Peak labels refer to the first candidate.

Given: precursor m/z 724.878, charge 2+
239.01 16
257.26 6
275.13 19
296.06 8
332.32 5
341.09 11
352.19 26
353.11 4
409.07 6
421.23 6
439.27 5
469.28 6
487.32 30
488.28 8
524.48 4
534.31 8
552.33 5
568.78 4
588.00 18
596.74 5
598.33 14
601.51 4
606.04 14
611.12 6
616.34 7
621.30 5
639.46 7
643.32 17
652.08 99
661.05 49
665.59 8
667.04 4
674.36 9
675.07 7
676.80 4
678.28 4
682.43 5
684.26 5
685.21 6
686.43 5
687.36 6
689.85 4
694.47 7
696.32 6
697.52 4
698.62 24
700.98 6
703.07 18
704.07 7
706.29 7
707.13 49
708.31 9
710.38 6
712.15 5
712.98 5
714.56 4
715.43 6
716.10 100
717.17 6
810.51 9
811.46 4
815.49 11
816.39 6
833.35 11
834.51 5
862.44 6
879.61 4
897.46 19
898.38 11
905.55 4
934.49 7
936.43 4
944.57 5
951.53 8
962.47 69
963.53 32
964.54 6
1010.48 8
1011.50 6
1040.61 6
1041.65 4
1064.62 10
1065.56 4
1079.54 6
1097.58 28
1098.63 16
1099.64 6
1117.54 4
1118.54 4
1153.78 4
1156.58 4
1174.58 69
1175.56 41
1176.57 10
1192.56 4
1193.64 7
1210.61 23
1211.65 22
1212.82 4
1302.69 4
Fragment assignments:
p-H2O 2+: 716.10
b11 2+: 652.08
b10: 1174.58
b8: 962.47
b10 13C: 1175.56
b8 13C: 963.53
y4: 487.32
y9: 1097.58
b3: 352.19
y10: 1210.61
y2: 275.13
y7: 897.46
b10 2+: 588.00
y9 13C: 1098.63
b2: 239.01
y10 2+: 606.04
y5-H2O: 598.33
y7 13C: 898.38
b7: 833.35
b7-H2O: 815.49
y6: 810.51
y11 2+: 674.36
y8: 1010.48
b5-H2O: 534.31
y4 13C: 488.28
y5: 616.34
y10-NH3: 1193.64
b6: 639.46
a8: 934.49
y4-H2O: 469.28
b7-H2O 13C: 816.39
y9-H2O: 1079.54
y2-H2O: 257.26
b4-H2O: 421.23
y8 13C: 1011.50
b7 13C: 834.51
b4: 439.27
b5: 552.33
b6-H2O: 621.30
b10-H2O: 1156.58
b11: 1302.69
y10-H2O: 1192.56
b3 13C: 353.11
y6 13C: 811.46
Peptide candidates:
  THLSLSH(cam)EPDKK	0.90
PTMs: carbamidomethylation on H7; Elemental formula: C62H101N19O21; Theoretical neutral mass: 1447.7419 Da; Explained intensity: 64%; Backbone bonds with an ion: 10 of 11; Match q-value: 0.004; Source protein: Monofunctional C1-tetrahydrofolate synthase, mitochondrial (Mthfd1l, Q3V3R1); Taxon: Mus musculus; Observed mass: 1447.741 Da; Stretches of unproven order: P9-D10

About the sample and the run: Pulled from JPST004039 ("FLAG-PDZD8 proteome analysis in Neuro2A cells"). The sample is from Mus musculus. Conditions of this sample: strain: Neuro2A; material: cells; extract: anti-FLAG immunoprecipitate. Protein cleavage by trypsin. The mass spectrometer was LTQ Orbitrap. Fragments were measured at unit resolution, so match them within 0.5 m/z.